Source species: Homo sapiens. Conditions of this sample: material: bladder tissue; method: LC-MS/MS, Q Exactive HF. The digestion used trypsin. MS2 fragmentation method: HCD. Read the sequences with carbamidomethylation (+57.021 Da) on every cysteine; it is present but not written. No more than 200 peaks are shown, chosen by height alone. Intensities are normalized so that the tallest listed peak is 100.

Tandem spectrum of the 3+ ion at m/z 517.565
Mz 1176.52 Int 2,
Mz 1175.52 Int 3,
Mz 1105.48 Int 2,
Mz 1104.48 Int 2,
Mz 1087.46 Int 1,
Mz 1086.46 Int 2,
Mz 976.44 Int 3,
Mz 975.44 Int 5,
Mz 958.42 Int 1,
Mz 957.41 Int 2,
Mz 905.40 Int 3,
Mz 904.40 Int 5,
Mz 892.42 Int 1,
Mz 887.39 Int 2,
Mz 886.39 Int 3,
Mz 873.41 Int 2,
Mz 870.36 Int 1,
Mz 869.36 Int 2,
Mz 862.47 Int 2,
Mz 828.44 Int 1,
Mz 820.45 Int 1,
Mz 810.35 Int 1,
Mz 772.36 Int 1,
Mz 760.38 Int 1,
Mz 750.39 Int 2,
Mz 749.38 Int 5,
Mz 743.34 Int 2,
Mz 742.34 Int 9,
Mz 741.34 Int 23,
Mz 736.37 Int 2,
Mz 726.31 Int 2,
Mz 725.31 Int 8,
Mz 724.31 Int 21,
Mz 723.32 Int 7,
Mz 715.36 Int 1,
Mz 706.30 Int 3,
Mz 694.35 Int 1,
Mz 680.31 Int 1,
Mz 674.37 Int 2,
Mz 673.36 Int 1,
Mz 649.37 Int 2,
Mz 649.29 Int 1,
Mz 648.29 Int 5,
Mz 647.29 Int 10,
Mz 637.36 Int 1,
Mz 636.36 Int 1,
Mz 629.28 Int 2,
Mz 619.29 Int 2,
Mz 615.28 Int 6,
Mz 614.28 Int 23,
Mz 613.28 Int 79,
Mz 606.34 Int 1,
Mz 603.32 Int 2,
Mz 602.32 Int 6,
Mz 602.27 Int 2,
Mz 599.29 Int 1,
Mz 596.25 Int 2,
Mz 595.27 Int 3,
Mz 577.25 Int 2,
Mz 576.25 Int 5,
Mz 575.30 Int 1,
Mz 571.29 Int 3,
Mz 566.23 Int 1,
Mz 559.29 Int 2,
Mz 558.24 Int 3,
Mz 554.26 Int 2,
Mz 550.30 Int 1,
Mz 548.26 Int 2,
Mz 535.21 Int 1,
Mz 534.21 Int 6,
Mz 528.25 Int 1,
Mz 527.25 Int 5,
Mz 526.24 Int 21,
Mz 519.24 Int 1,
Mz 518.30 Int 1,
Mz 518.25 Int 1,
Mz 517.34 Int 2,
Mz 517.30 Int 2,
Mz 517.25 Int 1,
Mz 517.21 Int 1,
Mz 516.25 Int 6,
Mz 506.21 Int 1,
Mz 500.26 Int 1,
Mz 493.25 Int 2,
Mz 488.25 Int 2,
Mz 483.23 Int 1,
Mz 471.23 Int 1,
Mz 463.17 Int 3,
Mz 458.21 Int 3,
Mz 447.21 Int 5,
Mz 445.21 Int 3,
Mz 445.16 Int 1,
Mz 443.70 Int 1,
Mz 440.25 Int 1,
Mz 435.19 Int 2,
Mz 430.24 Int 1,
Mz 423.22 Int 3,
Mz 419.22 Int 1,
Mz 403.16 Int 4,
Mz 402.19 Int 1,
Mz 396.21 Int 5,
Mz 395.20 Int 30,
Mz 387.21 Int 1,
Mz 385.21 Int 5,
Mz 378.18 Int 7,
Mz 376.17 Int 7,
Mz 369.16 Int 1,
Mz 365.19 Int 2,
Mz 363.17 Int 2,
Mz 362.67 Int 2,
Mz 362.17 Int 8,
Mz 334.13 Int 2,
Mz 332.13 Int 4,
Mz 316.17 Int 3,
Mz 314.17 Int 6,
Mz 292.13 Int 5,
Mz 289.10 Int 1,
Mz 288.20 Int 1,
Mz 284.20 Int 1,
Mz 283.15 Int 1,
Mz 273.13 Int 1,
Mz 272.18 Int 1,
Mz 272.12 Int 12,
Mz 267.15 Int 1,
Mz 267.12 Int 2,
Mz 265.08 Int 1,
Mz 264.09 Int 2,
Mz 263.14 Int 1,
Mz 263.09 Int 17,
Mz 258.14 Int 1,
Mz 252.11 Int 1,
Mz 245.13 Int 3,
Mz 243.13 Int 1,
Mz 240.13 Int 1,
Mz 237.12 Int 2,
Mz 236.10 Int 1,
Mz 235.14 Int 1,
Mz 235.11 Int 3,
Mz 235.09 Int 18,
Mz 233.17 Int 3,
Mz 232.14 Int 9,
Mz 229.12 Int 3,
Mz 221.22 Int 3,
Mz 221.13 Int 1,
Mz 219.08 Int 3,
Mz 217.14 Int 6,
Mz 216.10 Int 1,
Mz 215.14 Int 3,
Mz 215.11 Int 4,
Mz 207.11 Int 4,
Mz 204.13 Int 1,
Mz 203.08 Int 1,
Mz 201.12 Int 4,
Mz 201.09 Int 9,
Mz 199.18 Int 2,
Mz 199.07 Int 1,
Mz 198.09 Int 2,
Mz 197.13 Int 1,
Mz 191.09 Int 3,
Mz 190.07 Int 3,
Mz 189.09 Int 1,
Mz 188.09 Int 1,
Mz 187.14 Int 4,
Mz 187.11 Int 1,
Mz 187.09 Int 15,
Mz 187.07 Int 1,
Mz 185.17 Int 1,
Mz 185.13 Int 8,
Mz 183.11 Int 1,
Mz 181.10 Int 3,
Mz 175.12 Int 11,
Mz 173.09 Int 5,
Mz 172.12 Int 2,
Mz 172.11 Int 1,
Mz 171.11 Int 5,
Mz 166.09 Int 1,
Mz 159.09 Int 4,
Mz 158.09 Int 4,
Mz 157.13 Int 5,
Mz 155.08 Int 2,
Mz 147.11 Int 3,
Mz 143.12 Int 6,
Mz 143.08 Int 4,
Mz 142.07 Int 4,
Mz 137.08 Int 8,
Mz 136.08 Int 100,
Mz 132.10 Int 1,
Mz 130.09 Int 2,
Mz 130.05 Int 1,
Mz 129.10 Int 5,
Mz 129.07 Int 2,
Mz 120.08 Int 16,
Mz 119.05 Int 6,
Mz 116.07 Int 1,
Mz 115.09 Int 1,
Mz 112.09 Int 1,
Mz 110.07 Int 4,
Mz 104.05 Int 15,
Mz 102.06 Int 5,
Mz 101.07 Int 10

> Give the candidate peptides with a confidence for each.
MMIAEAYQSMYGR
Probability: 0.99

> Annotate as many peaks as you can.
101.07: imm Q, 102.06: imm E, 104.05: imm M, 112.09: imm R-NH3, 136.08: imm Y, 137.08: imm Y isotope, 157.13: IA-CO internal, 158.09: y1-NH3, 173.09: AE-CO internal, 175.12: y1, 185.13: IA internal, 191.09: SM-CO internal, 198.09: QS-H2O internal, 201.09: AE internal, 207.11: AY-CO internal, 215.11: y2-NH3, 216.10: QS internal, 217.14: MI-CO internal, 219.08: SM internal, 232.14: y2, 235.09: a2, 235.11: AY internal, 236.10: a2 isotope, 245.13: MI internal, 263.09: b2, 264.09: b2 isotope, 272.12: AEA internal, 273.13: AEA internal isotope, 292.13: YQ internal, 314.17: IAE internal, 316.17: MIA internal, 362.17: y6-H2O++, 362.67: y6-H2O++ isotope, 363.17: AYQ internal, 376.17: b3, 378.18: y3-NH3, 385.21: IAEA internal, 395.20: y3, 396.21: y3 isotope, 419.22: a4, 435.19: AEAY internal, 443.70: y7-H2O++, 445.21: MIAE internal, 447.21: b4, 526.24: y4, 527.25: y4 isotope, 528.25: y4 2nd isotope, 548.26: a5, 558.24: b5-H2O, 576.25: b5, 577.25: b5 isotope, 595.27: y5-H2O, 596.25: y5-NH3, 613.28: y5, 614.28: y5 isotope, 615.28: y5 2nd isotope, 619.29: a6, 629.28: b6-H2O, 647.29: b6, 648.29: b6 isotope, 649.29: b6 2nd isotope, 723.32: y6-H2O, 724.31: y6-NH3, 725.31: y6-NH3 isotope, 726.31: y6-NH3 2nd isotope, 741.34: y6, 742.34: y6 isotope, 743.34: y6 2nd isotope, 810.35: b7, 886.39: y7-H2O, 887.39: y7-H2O isotope, 904.40: y7, 905.40: y7 isotope, 975.44: y8, 976.44: y8 isotope, 1086.46: y9-H2O, 1087.46: y9-H2O isotope, 1104.48: y9, 1105.48: y9 isotope, 1175.52: y10, 1176.52: y10 isotope

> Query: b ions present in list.
b2, b3, b4, b5, b6 and b7.

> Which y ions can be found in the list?
y1, y2, y3, y4, y5, y6, y7, y8, y9 and y10.